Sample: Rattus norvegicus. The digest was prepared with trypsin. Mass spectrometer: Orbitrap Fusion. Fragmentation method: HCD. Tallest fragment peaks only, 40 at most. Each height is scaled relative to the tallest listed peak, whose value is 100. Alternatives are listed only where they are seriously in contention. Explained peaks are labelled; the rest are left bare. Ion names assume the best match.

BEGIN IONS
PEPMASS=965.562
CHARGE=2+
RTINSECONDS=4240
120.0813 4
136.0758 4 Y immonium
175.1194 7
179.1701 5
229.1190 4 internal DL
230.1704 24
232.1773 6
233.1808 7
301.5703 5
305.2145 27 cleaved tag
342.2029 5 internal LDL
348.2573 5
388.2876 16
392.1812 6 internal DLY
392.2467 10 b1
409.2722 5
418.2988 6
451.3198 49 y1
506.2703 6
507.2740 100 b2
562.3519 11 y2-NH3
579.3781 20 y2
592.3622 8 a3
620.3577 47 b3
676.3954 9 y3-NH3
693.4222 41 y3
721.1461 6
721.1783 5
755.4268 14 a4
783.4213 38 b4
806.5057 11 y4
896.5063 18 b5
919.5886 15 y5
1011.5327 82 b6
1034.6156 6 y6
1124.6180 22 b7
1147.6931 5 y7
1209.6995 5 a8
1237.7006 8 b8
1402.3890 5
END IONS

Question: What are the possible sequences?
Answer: [TMTpro]-SDLYLDLINQK[TMTpro], probability 99%

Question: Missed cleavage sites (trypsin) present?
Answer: No.

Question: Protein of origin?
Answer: Regulator of G-protein signaling 3 (Rgs3, P49797), residues 951 to 961.